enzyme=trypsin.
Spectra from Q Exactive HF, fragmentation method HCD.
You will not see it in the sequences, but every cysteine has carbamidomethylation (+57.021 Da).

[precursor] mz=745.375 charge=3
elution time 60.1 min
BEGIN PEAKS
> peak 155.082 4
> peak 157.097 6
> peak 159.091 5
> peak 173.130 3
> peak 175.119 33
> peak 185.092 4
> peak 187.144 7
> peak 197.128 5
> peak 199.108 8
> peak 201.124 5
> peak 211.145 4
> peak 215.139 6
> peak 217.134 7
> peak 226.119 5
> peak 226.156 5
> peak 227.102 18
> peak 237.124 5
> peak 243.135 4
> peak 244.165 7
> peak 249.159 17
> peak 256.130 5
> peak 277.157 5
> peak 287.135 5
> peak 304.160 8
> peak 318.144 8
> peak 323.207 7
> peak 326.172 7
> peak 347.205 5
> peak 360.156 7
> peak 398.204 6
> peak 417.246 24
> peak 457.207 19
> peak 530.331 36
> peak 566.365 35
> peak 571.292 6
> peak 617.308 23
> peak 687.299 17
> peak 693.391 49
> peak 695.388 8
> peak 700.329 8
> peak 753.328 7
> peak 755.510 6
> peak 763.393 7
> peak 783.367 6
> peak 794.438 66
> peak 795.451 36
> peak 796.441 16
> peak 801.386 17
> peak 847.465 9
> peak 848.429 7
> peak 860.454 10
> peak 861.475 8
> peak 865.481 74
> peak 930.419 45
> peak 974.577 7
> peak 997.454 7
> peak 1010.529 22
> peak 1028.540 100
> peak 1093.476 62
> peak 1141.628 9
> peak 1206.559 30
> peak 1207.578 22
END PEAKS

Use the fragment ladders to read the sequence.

The precursor ion at m/z 745.375 carries charge 3+, so its neutral mass is 2233.103 Da.

For the y series, read from the C-terminus and start from water plus a proton (19.018):
y1 175.119: +156.101 = R
y2 304.160: +129.041 = E
y3 417.246: +113.086 = L/I
y4 530.331: +113.085 = L/I
y5 693.391: +163.060 = Y
y6 794.438: +101.047 = T
y7 865.481: +71.043 = A
y8 1028.540: +163.059 = Y
y9 1141.628: +113.088 = L/I
Between the last y ion and the whole peptide (MH+): 1092.48 = a gap that this step does not resolve

b series, N-terminal residue first, counted from a proton (1.007):
b? 700.329: +699.322 = a gap that this step does not resolve
b? 801.386: +101.057 = T
b? 930.419: +129.033 = E
b? 1093.476: +163.057 = Y
b? 1206.559: +113.083 = L/I

Result: [699.322]TEYLYATYLLER, incomplete where a mass is shown. Mass does not tell L from I, so L stands for either.

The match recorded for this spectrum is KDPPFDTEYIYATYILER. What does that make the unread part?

KDPPFD accounts for the 699.322 gap (calc. 699.323).
Peptide mass: 2233.094 Da (calculated).

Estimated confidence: 0.99
Fragment ions: y1 (175.12); internal-LE-CO (215.14); b2-H2O (226.12); b2-NH3 (227.10); internal-LE (243.14); internal-YI-CO (249.16); internal-YI (277.16); y2-NH3 (287.14); y2 (304.16); y5(2+) (347.21); internal-PFD (360.16); y3 (417.25); b8-NH3(2+) (457.21); y4 (530.33); internal-PPFDTE (687.30); y5 (693.39); b6 (700.33); b7-H2O (783.37); y6 (794.44); b7 (801.39); y7-H2O (847.47); y7 (865.48); b8 (930.42); y8-H2O (1010.53); y8 (1028.54); b9 (1093.48); y9 (1141.63); b10 (1206.56)